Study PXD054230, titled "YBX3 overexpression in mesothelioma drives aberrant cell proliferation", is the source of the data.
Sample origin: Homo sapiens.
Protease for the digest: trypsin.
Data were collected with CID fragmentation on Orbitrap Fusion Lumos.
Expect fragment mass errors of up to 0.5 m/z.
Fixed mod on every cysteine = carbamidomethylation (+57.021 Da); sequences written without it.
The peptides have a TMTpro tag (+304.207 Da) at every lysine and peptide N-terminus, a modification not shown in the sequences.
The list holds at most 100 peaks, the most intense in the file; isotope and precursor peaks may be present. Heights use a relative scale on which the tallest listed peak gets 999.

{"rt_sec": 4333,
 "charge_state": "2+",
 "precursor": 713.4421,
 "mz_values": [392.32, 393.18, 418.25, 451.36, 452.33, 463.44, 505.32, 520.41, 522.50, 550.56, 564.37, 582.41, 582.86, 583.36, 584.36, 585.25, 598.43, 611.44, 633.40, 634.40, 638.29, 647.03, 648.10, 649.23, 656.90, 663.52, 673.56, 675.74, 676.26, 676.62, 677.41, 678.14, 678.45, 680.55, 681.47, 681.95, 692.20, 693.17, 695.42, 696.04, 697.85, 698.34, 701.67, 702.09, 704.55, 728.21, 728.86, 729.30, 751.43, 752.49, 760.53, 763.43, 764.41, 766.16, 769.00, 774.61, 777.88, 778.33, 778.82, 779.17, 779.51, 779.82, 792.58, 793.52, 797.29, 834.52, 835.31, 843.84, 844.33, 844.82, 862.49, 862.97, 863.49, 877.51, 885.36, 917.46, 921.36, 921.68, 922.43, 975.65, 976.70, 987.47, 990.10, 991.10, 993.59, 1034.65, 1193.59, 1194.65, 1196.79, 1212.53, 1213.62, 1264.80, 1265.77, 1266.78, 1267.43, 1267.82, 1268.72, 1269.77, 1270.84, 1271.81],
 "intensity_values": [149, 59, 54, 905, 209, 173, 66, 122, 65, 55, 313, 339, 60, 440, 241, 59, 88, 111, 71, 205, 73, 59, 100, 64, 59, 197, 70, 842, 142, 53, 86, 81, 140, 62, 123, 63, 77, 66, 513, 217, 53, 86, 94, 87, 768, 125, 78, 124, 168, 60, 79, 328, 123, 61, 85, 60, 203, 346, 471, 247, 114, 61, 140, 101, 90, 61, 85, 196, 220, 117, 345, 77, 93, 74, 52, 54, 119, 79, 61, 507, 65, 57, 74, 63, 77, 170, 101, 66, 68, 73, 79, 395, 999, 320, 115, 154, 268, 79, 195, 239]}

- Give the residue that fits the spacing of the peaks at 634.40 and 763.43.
  A difference of 129.03 is observed; it matches glutamate (E), residue mass 129.04.

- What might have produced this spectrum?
  SIEEVIK, 98%

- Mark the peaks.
  451.36 y1 | 564.37 y2 | 663.52 y3 | 792.58 y4 | 921.68 y5 | 1034.65 y6 | 392.32 b1 | 505.32 b2 | 634.40 b3 | 763.43 b4 | 862.49 b5 | 975.65 b6 | 774.61 y4-H2O | 834.52 a5 | 704.55 parent-H2O²⁺ | 452.33 y1 isotope | 764.41 b4 isotope | 976.70 b6 isotope